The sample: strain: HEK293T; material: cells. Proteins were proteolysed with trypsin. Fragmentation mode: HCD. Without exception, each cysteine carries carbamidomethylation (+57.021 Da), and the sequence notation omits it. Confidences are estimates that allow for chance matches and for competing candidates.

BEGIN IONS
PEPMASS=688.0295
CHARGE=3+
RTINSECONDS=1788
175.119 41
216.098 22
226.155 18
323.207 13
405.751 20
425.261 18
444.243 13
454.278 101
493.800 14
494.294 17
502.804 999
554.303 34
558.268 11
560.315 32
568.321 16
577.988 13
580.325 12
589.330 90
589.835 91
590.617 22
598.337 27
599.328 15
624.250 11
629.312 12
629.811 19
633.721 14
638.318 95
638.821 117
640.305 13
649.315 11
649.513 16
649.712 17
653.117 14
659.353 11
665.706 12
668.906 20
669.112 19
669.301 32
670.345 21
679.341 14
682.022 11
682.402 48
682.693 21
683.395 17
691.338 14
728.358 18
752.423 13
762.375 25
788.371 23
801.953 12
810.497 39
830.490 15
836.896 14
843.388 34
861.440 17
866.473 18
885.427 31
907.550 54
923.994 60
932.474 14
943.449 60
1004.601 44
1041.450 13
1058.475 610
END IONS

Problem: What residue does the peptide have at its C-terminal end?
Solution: R (arginine).

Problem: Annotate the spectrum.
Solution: y8++ (502.804); b9+ (1058.475); y7++ (454.278); b8+ (943.449); y15++ (923.994); y7+ (907.550); y5+ (682.402); y8+ (1004.601); y1+ (175.119); y6+ (810.497); y4+ (554.303); y9++ (560.315); b2+ (216.098); y6++ (405.751); y3+ (425.261); y14++ (866.473); internal-PK (226.155); y8-NH3++ (494.294); y8-H2O++ (493.800); y14+++ (577.988); b9-NH3+ (1041.450); internal-PPK (323.207); y12++ (752.423); y13++ (801.953); prec-H2O+++ (682.022)

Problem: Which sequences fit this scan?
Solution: SQDEVLRDDPPKKEHLR
Chance of being right: 99%